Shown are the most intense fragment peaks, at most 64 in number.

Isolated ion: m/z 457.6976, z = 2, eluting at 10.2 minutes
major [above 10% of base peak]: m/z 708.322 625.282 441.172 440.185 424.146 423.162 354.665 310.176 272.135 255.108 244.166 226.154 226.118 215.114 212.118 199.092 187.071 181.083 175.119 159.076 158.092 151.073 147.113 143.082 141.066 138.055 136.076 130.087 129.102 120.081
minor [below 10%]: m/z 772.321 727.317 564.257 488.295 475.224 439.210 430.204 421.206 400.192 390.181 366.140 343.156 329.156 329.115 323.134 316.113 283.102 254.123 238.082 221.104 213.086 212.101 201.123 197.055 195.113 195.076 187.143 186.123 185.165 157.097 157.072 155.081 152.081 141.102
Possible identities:
1. AAM[Oxidation]GEEYK (prob. 0.98)
PTMs: oxidation on M3; Molecular formula: C38H59N9O15S; Theoretical neutral mass: 913.3851 Da; Bond coverage: 4 of 7; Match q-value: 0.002; Taxon: Mus musculus; Observed mass: 913.381 Da
Assigned peaks:
147.113 → y1
310.176 → y2
625.282 → y5
772.321 → y6
143.082 → b2
129.102 → y1-18
130.087 → y1-17
421.206 → y3-18
708.322 → y6-64
226.118 → b3-64
136.076 → imm. Y

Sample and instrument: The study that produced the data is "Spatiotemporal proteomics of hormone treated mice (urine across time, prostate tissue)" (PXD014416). Species: Mus musculus. Sample details: material: prostate; treatment: untreated; time: 8 weeks. enzyme=trypsin. Fragmentation was carried out by HCD, with Q Exactive as the instrument.